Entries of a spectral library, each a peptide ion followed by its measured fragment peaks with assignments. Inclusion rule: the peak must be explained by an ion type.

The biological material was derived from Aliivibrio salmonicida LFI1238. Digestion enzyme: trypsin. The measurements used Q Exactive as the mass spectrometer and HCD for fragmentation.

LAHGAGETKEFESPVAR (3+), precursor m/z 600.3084
157.133=16.4 "a2", 169.134=6.7 "int. PV-CO", 175.119=54.6 "y1", 185.128=11.8 "b2", 187.071=11.3 "int. GE", 195.088=24.7 "int. HG", 197.128=7.6 "int. PV", 209.103=24.6 "int. AH", 212.139=12.2 "int. TK-H2O", 230.150=25.9 "int. TK",
246.156=10.6 "y2", 249.123=17.4 "int. EF-CO", 259.108=6.3 "int. EF-H2O", 266.124=16.0 "int. AHG", 268.165=7.5 "int. PVA", 277.118=6.2 "int. EF", 304.176=17.0 "b3-H2O", 322.187=49.9 "b3", 379.208=6.8 "b4", 425.250=9.0 "y4-NH3",
442.277=57.8 "y4", 450.246=13.5 "b5", 529.309=100.0 "y5", 531.783=7.8 "y9(2+)", 532.283=8.0 "y9(2+) 13C", 538.934=58.9 "y15(3+)", 562.613=9.8 "y16(3+)", 582.307=15.0 "y10(2+)", 636.310=23.0 "b7", 640.341=9.3 "y6-H2O",
658.352=64.2 "y6", 675.338=7.6 "y12(2+)", 710.857=9.4 "y13(2+)", 719.349=12.8 "b8-H2O", 730.363=7.7 "y14-H2O(2+)", 737.358=16.5 "b8", 739.366=59.8 "y14(2+)", 805.419=97.3 "y7", 807.901=12.2 "y15(2+)", 916.449=13.2 "y8-H2O",
934.462=76.4 "y8", 1062.558=10.0 "y9"
Confidence: very strong

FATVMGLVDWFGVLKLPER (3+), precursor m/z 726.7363
159.091=28.3 "immonium W", 171.113=14.8 "int. GL", 173.092=7.6 "int. AT", 173.128=58.7 "int. TV-CO", 175.119=53.0 "y1", 183.113=7.6 "int. TV-H2O", 183.149=7.8 "int. LP-CO", 185.165=15.2 "int. LV-CO", 189.069=13.5 "int. MG", 191.118=76.2 "a2",
199.107=4.9 "int. PE-CO", 201.123=29.2 "int. TV", 211.144=14.4 "int. LP", 213.160=5.6 "int. LV", 219.113=55.1 "b2", 227.102=8.1 "int. PE", 270.181=18.7 "int. GLV", 274.119=4.4 "int. DW-CO", 288.136=13.6 "int. VMG", 302.114=11.5 "int. DW",
302.151=100.0 "b3-H2O", 320.160=43.2 "b3", 340.186=6.8 "int. LPE", 385.210=6.1 "int. GLVD", 389.184=6.8 "int. TVMG", 401.215=88.6 "y3", 456.287=5.4 "y8(2+)", 514.298=44.7 "y4", 529.822=6.2 "y9(2+)", 622.860=30.8 "y10(2+)",
642.393=36.6 "y5", 680.374=16.3 "y11(2+)", 729.907=20.7 "y12(2+)", 730.410=21.3 "y12(2+) 13C", 755.477=39.0 "y6", 786.450=7.5 "y13(2+)", 814.962=34.2 "y14(2+)", 854.546=5.0 "y7", 855.549=5.1 "y7 13C", 880.480=44.8 "y15(2+)",
911.566=88.8 "y8", 1058.638=65.9 "y9", 1244.716=32.0 "y10", 1359.743=40.3 "y11", 1458.811=13.6 "y12"
Confidence: strong